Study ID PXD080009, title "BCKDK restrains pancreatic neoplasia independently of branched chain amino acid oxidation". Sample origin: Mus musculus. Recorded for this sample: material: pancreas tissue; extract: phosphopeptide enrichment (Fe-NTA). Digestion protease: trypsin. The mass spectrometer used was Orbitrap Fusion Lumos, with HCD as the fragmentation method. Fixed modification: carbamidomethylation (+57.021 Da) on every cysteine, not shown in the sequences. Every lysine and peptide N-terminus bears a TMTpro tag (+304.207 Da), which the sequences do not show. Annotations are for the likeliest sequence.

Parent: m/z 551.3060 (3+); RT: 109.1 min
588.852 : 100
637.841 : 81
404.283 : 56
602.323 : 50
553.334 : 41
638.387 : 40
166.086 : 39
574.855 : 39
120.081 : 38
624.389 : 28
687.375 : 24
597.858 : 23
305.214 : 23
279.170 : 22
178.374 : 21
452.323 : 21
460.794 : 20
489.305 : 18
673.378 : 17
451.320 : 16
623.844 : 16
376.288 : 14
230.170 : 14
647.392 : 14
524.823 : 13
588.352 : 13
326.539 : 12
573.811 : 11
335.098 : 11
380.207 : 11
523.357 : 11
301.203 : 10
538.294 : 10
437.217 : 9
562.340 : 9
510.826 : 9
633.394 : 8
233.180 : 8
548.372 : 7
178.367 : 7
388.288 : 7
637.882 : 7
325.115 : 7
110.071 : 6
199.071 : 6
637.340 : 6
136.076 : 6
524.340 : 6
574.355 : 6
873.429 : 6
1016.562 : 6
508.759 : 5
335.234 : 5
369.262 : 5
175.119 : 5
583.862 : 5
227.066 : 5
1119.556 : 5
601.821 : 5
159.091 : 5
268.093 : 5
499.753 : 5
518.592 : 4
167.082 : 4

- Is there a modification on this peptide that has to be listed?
  Yes. To report: phosphorylation on S3.

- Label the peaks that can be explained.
  y1 at 166.086; y2 at 279.170; b1^2 at 369.262; b4^2 at 538.294; b5^2 at 573.811; b6^2 at 602.323; b7^2 at 637.841; b8^2 at 687.375; b3-H3PO4^2 at 460.794; b4-H3PO4^2 at 489.305; b5-H3PO4^2 at 524.823; b6-H3PO4^2 at 553.334; b7-H3PO4^2 at 588.852; b8-H3PO4^2 at 638.387; imm. F at 120.081; intact tag at 305.214

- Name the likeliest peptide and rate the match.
  KNS(ph)GAGAVLF, 99%

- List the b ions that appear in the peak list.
  b1, b4, b5, b6, b7 and b8.

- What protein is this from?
  NHS-like protein 1 (Nhsl1, Q8CAF4), residues 1077 to 1086.